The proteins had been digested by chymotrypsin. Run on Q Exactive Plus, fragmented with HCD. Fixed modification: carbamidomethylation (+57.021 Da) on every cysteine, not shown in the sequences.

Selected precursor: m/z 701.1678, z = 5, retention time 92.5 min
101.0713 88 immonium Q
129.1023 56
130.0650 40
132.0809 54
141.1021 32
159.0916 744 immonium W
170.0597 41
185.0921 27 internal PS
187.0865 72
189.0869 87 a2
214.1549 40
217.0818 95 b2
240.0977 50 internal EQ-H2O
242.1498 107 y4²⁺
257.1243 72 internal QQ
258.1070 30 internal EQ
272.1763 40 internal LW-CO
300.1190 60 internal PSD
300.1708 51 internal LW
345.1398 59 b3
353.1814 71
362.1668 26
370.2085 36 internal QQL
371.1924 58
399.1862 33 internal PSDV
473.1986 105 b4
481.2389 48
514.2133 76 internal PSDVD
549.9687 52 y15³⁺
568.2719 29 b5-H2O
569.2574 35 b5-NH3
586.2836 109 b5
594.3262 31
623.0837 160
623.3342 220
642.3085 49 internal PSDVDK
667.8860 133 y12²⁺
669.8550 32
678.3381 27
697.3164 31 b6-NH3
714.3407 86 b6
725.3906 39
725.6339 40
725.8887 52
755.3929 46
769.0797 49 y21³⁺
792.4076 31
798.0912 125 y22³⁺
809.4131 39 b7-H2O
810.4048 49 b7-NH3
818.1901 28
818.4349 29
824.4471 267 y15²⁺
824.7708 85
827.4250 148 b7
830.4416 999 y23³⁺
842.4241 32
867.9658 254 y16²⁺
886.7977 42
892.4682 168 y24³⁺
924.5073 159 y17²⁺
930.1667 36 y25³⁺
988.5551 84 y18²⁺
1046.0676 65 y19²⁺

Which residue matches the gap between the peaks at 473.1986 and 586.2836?
Between the peaks lies a gap of 113.0850, matching leucine or isoleucine (L/I), for which the residue mass is 113.0841.

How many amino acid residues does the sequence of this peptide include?
31 residues.

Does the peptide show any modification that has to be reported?
Negative.

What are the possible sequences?
SEQQLQLWPSDVDKLSPTDNLPRGSRAHITL
Confidence in the match: 0.99

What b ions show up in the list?
b2, b3, b4, b5, b6 and b7.